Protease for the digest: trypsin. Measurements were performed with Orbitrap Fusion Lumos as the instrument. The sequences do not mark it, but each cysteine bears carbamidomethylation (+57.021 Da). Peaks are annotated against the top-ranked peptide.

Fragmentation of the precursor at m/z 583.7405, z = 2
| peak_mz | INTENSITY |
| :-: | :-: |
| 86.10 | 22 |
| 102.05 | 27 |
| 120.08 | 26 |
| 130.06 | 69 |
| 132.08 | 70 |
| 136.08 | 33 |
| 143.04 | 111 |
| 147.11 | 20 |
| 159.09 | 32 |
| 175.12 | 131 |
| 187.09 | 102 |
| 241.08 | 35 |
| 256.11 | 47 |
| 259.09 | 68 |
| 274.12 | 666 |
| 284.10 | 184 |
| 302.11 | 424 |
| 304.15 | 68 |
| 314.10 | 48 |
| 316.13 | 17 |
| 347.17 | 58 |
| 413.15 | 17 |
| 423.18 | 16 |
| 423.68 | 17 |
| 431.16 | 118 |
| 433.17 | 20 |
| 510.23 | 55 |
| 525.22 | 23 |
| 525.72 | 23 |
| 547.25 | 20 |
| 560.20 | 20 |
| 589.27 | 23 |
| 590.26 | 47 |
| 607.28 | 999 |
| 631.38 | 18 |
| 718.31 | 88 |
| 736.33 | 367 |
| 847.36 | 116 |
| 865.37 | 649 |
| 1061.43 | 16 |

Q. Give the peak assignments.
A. 175.12: y1 +R; 347.17: y3 +GD; 510.23: y4 +Y; 607.28: y5 +P; 304.15: y5²⁺; 736.33: y6 +E; 865.37: y7 +E; 302.11: b2 +DW; 431.16: b3 +E; 560.20: b4 +E; 589.27: y5-H2O; 590.26: y5-NH3; 718.31: y6-H2O; 847.36: y7-H2O; 284.10: b2-H2O; 413.15: b3-H2O; 274.12: a2; 241.08: internal EE-H2O; 259.09: internal EE; 316.13: internal WE; 433.17: internal PYGD; 102.05: imm(E); 136.08: imm(Y); 159.09: imm(W)

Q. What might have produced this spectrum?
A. DWEEPYGDR (prob. 99%)

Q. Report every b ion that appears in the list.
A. b2, b3 and b4.

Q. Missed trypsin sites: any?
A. None were missed.

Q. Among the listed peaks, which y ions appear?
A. y1, y3, y4, y5, y6 and y7.